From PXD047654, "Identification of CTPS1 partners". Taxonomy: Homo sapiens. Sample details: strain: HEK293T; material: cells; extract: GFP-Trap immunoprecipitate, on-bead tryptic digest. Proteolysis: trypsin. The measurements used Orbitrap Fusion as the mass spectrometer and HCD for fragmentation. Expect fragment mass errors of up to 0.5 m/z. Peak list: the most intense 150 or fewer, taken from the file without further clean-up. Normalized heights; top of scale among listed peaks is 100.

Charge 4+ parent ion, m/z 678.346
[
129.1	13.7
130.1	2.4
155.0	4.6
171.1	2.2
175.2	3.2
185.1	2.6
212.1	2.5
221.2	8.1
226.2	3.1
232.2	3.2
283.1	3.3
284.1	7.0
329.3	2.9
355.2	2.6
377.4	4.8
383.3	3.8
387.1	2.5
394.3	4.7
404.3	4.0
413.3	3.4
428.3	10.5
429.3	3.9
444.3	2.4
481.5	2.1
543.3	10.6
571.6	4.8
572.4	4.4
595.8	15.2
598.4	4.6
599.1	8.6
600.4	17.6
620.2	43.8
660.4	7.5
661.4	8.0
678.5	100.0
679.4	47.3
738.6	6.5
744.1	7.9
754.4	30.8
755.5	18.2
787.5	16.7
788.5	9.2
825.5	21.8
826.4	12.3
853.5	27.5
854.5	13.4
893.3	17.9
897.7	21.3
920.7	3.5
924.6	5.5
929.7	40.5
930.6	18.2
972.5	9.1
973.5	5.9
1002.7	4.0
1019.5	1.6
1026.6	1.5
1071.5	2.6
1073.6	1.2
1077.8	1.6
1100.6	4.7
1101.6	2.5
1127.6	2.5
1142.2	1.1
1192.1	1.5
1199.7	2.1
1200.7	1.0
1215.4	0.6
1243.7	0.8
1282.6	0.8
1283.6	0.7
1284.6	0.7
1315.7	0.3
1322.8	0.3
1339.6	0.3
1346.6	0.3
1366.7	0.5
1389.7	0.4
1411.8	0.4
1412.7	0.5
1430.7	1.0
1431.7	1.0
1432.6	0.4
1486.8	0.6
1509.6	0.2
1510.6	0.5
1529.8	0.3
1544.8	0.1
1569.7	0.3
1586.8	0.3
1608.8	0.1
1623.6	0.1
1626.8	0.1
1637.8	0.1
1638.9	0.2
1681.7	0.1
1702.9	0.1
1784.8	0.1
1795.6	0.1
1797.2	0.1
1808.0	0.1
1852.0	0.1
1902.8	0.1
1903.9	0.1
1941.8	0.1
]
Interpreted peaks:
175.2 → y1
329.3 → y3
428.3 → y4
787.5 → y7
394.3 → y7++
972.5 → y9
1100.6 → y10
1199.7 → y11
738.6 → y13++
929.7 → y17++
620.2 → y17+++
387.1 → b3
444.3 → b4
600.4 → b6
754.4 → b8
853.5 → b9
1142.2 → b22++
920.7 → y17-H2O++
129.1 → a1
825.5 → a9
543.3 → y5 or b5
429.3 → y4 13C
755.5 → b8 13C
788.5 → y7 13C
854.5 → b9 13C
973.5 → y9 13C
1101.6 → y10 13C
1200.7 → y11 13C
ID: RTEGVGPGVPGEVEM(ox)VKGQPFDVGPR
How sure: confident
Elemental formula: C117H188N34O38S | Monoisotopic mass: 2709.3544 Da | Share of listed intensity explained: 47% | Bond coverage: 13 of 25 | Protein: Mitogen-activated protein kinase 3 (MAPK3, P27361) | Organism: Homo sapiens | Measured neutral mass: 2709.355 Da | Order not shown by the fragments: R1-E3, V5-G6, P7-G8, P10-V13, E14-M15, G18-Q19, P20-D22, G24-P25